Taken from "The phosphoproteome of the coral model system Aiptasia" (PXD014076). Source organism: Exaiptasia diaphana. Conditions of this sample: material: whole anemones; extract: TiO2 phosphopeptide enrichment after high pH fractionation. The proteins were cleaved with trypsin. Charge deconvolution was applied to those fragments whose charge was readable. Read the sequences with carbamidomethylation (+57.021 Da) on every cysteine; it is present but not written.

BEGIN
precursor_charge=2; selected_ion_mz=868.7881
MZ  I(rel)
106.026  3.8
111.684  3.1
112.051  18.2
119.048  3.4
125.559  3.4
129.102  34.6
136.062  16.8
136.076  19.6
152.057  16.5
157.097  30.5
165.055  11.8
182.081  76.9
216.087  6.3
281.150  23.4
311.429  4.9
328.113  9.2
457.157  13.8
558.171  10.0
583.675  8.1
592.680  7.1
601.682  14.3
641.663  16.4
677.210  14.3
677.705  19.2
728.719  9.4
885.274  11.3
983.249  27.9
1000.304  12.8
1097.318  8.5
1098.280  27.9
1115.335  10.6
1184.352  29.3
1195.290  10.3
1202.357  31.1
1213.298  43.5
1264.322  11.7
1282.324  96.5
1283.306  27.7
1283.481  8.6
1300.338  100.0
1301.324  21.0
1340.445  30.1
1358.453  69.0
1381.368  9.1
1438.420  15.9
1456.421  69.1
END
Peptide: DPDEDS[Phospho]DEDDSVGVY [leaning] / PDDEDS[Phospho]DEDDSVGVY [doubtful]
Two adjacent residues could be the other way round.
Labelled peaks (top candidate): internal VG-CO = 129.10 | immonium Y = 136.08 | internal VG = 157.10 | y1 = 182.08 | y2 = 281.15 | b3 = 328.11 | b4 = 457.16 | b8-H3PO4 = 885.27 | b8 = 983.25 | b9-H3PO4 = 1000.30 | b9 = 1098.28 | b10-H3PO4 = 1115.34 | b10-H2O = 1195.29 | b11-H3PO4 = 1202.36 | b10 = 1213.30 | b11-H2O = 1282.32 | b11 = 1300.34 | b13-H3PO4 = 1358.45 | b13-H2O = 1438.42 | b13 = 1456.42